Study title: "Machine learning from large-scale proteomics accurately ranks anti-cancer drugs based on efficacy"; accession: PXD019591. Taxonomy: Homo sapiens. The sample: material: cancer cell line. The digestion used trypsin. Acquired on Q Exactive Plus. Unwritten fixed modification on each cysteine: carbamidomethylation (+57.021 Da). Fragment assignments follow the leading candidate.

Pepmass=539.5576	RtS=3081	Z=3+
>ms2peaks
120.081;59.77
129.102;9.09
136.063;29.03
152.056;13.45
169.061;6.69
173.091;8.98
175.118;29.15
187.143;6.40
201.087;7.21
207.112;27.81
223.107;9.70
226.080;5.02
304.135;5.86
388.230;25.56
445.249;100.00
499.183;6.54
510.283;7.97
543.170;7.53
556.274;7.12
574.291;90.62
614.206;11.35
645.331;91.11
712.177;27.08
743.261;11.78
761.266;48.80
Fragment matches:
mz,ion
175.12,y1 +R
388.23,y4 +GGV
445.25,y5 +G
574.29,y6 +E
645.33,y7 +A
712.18,b7
169.06,b2-H2O
614.21,b7-H3PO4
761.27,b8-H3PO4
173.09,internal AE-CO
201.09,internal AE
120.08,immonium F
Proposed peptides:
- ADS[+79.9663]GEGDFLAEGGGVR (0.99)
Monoisotopic mass: 1615.6515 Da | Precursor error: -0.4 ppm | Share of listed intensity explained: 77% | Backbone bonds with an ion: 6 of 15 | Source protein: Fibrinogen alpha chain (FGA, P02671) | Residues: 20-35 | Protein's organism: Homo sapiens | Neutral mass: 1615.651 Da